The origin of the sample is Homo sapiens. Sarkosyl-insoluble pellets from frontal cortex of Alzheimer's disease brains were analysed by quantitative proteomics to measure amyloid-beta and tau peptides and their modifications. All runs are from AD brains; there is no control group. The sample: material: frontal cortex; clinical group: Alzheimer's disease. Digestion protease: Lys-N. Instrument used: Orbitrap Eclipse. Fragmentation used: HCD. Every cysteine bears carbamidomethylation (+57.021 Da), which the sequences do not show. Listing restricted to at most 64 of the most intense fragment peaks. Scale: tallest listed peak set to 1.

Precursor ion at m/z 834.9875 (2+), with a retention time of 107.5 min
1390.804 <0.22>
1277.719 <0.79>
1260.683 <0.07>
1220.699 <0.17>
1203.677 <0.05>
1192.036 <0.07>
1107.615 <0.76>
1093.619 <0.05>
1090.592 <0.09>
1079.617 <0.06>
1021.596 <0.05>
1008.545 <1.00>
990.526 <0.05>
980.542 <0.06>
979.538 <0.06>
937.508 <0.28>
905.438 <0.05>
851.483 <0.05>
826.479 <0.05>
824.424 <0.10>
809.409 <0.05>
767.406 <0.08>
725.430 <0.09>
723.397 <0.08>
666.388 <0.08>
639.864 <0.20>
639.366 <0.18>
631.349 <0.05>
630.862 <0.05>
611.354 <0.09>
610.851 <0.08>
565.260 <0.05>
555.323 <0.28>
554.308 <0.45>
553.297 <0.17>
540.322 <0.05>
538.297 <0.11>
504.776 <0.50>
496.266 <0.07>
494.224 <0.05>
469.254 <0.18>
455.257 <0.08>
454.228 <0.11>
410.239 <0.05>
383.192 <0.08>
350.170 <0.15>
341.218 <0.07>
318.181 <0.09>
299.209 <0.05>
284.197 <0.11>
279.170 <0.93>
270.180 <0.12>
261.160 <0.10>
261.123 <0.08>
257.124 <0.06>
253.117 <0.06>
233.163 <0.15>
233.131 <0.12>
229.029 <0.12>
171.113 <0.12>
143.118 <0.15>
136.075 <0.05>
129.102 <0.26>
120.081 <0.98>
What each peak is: {"279.170": "y2 +FL", "299.209": "b3 +KAV", "555.323": "b5 +QQ", "767.406": "b7 +PD", "824.424": "b8 +G", "937.508": "b9 +L", "469.254": "b9++", "1008.545": "b10 +A", "504.776": "b10++", "1107.615": "b11 +V", "554.308": "b11++", "1220.699": "b12 +L", "610.851": "b12++", "1277.719": "b13 +G", "639.366": "b13++", "1390.804": "b14 +I", "261.160": "y2-H2O", "410.239": "b4-NH3", "538.297": "b5-NH3", "990.526": "b10-H2O", "496.266": "b10-NH3++", "1090.592": "b11-NH3", "1203.677": "b12-NH3", "1260.683": "b13-NH3", "1079.617": "a11", "826.479": "precursor-NH3++", "143.118": "AV-CO internal", "171.113": "AV internal", "257.124": "QQ internal", "270.180": "VLG internal", "284.197": "LAV internal", "318.181": "GIF internal", "341.218": "GLAV internal", "383.192": "PDGL internal", "454.228": "PDGLA internal", "553.297": "PDGLAV internal", "120.081": "imm. F", "611.354": "b12++ isotope", "639.864": "b13++ isotope"}
Peptide call: KAVQQPDGLAVLGIFL - 99%
Molecular formula: C78H129N19O21
Theoretical neutral mass: 1667.9610 Da
Mass error: -0.4 ppm
Backbone bonds with an ion: 10 of 15
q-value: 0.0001
Protein: Carbonic anhydrase 2 (CA2, P00918)
Location: 132-147
Species: Homo sapiens
Precursor neutral mass: 1667.960 Da
Stretches of unproven order: K1-V3, P6-D7, F15-L16